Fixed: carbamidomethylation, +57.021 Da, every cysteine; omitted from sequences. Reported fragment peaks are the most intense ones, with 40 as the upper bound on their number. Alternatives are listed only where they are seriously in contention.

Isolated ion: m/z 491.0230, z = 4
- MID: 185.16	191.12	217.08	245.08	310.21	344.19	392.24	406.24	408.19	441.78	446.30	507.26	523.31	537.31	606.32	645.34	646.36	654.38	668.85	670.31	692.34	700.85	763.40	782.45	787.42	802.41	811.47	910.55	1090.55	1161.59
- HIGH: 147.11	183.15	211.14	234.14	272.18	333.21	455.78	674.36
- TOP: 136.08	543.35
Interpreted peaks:
147.11: y1
234.14: y2
333.21: y3
446.30: y4
543.35: y5
272.18: y5++
787.42: y7
811.47: b8
406.24: b8++
910.55: b9
455.78: b9++
537.31: b10++
645.34: b12++
654.38: y6-H2O
183.15: internal PL-CO
211.14: internal PL
217.08: internal TD
245.08: internal DE
310.21: internal PLV
136.08: Imm-Y
Interpretation: KAADGRVLVYTDEPLVSK 0.99
PTMs: none; Chemical formula: C87H145N23O28; Theoretical neutral mass: 1960.0629 Da; Precursor mass error: -0.0 ppm; Share of listed intensity explained: 68%; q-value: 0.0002; Order not fixed by the main ion series: K1-L8

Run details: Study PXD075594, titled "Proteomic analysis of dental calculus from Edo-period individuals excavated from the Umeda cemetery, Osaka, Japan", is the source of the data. Sample details: organism: Homo sapiens; material: dental calculus (archaeological). enzyme=trypsin. How were the spectra acquired? On Q Exactive Plus, using HCD.